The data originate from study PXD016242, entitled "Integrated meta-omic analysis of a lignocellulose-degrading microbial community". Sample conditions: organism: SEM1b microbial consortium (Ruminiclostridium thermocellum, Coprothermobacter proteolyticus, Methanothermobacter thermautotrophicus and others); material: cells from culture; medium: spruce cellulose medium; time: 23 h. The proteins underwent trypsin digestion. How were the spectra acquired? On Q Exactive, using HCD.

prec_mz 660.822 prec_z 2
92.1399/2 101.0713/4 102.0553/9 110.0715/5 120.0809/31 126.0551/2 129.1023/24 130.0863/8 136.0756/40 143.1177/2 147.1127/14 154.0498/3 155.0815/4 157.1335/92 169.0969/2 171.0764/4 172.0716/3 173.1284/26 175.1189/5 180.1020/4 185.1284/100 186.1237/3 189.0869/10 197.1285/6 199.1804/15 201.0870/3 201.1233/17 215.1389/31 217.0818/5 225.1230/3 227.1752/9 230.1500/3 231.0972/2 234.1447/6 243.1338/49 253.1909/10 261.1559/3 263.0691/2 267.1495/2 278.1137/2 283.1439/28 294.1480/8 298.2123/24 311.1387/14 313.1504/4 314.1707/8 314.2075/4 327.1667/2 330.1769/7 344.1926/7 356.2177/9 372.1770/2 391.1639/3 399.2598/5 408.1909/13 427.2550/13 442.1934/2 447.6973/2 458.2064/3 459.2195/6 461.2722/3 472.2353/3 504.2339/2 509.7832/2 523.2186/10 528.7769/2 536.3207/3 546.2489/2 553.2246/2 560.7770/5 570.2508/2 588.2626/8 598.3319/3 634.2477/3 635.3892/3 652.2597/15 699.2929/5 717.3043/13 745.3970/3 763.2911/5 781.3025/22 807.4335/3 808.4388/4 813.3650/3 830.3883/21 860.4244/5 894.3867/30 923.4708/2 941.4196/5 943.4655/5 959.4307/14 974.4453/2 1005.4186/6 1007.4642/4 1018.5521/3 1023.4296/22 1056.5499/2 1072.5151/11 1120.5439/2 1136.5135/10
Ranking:
#1 ALLELEEDNM[+15.9949]K 99%
Modified residues: oxidation on M10 | Molecular formula: C55H93N13O22S | Monoisotopic mass: 1319.6279 Da | Explained intensity: 64% | Cleavages seen: 9 of 10 | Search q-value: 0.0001 | Protein match: Glyceraldehyde-3-phosphate dehydrogenase (gap, O27090) | Species: Methanothermobacter thermautotrophicus
Fragment matches: y1 147.1127 | y2 294.1480 | y3 408.1909 | y4 523.2186 | y5 652.2597 | y6 781.3025 | y7 894.3867 | y7++ 447.6973 | y8 1023.4296 | y9 1136.5135 | b2 185.1284 | b3 298.2123 | b4 427.2550 | y1-H2O 129.1023 | y1-NH3 130.0863 | y2-CH4SO 230.1500 | y3-CH4SO 344.1926 | y3-NH3 391.1639 | y4-CH4SO 459.2195 | y5-CH4SO 588.2626 | y5-H2O 634.2477 | y6-CH4SO 717.3043 | y6-H2O 763.2911 | y7-CH4SO 830.3883 | y8-CH4SO 959.4307 | y8-H2O 1005.4186 | y9-CH4SO 1072.5151 | a2 157.1335 | a4 399.2598 | internal LL-CO 199.1804 | internal LE-CO 215.1389 | internal LE-H2O 225.1230 | internal LL 227.1752 | internal LE 243.1338 | internal LLE 356.2177 | internal ELE 372.1770 | imm. E 102.0553